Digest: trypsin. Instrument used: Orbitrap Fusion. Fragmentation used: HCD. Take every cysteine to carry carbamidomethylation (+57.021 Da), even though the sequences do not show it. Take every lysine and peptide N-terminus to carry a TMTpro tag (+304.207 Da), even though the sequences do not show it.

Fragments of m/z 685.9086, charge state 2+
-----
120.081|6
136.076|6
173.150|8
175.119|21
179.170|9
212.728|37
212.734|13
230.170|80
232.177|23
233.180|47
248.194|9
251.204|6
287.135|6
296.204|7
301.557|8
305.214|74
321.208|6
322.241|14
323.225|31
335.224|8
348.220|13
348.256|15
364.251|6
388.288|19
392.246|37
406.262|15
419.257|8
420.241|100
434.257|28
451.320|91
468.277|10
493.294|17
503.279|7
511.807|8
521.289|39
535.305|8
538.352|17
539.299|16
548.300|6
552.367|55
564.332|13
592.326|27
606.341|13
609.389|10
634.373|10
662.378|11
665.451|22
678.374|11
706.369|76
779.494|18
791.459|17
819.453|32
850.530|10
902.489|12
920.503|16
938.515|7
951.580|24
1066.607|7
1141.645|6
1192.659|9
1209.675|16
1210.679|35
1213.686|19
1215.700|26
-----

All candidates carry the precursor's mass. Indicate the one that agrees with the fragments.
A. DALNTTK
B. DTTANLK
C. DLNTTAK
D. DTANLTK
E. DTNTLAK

(D)
Number of matched b and y ions: 6 for A, 6 for B, 4 for C, 12 for D and 6 for E.

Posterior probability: 99%
Ions assigned: 287.135 [internal-TAN], 305.214 [whole tag], 392.246 [a_1], 420.241 [b_1], 451.320 [y_1], 493.294 [a_2], 503.279 [b_2-H2O], 521.289 [b_2], 552.367 [y_2], 564.332 [a_3], 592.326 [b_3], 665.451 [y_3], 678.374 [a_4], 706.369 [b_4], 779.494 [y_4], 791.459 [a_5], 819.453 [b_5], 850.530 [y_5], 902.489 [b_6-H2O], 920.503 [b_6], 951.580 [y_6]